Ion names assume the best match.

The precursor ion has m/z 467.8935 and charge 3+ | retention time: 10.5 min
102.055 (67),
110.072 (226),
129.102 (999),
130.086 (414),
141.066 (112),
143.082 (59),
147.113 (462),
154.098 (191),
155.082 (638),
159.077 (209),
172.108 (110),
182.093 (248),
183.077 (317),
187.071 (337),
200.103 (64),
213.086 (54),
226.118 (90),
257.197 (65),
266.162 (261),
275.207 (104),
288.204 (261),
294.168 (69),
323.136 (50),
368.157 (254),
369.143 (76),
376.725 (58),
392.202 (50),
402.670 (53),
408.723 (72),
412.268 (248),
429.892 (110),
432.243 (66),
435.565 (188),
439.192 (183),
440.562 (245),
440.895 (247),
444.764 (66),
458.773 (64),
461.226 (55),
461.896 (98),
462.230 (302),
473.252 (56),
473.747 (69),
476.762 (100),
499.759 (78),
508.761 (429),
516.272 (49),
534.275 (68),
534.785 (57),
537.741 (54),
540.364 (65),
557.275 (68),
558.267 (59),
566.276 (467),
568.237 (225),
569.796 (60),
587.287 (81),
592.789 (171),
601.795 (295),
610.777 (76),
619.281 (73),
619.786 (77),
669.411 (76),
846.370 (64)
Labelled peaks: 147.113 (y1 +K); 275.207 (y2 +K); 412.268 (y3 +H); 540.364 (y4 +K); 669.411 (y5 +E); 408.723 (y6²⁺ +M(+15.99)); 473.252 (y7²⁺ +E); 508.761 (y8²⁺ +A); 566.276 (y9²⁺ +D); 601.795 (y10²⁺ +A); 200.103 (b2 +QA); 129.102 (y1-H2O); 130.086 (y1-NH3); 257.197 (y2-H2O); 376.725 (y6-CH4SO²⁺); 476.762 (y8-CH4SO²⁺); 499.759 (y8-H2O²⁺); 534.275 (y9-CH4SO²⁺); 557.275 (y9-H2O²⁺); 569.796 (y10-CH4SO²⁺); 592.789 (y10-H2O²⁺); 182.093 (b2-H2O); 183.077 (b2-NH3); 368.157 (b4-H2O); 369.143 (b4-NH3); 439.192 (b5-H2O); 568.237 (b6-H2O); 619.281 (b11-H2O²⁺); 619.786 (b11-NH3²⁺); 172.108 (a2); 461.896 (precursor-H2O³⁺); 462.230 (precursor-NH3³⁺); 143.082 (int AA); 159.077 (int AD-CO); 187.071 (int AD); 266.162 (int KH); 102.055 (E immonium); 110.072 (H immonium)
Best hit: QAADAEM(+15.99)EKHKK
Assignment confidence: fairly high, 90%
Mods: oxidation on M7; Calculated mass: 1400.6718 Da; Precursor mass error: -9.4 ppm; Explained intensity: 71%; Protein: Plectin (PLEC, Q15149); Residues the ladder does not order: Q1-A2

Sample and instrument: Sample source (organism): Homo sapiens. Sample details: material: cell line; strain: PEO4. The digesting enzyme was trypsin. Precursor fragmentation: HCD.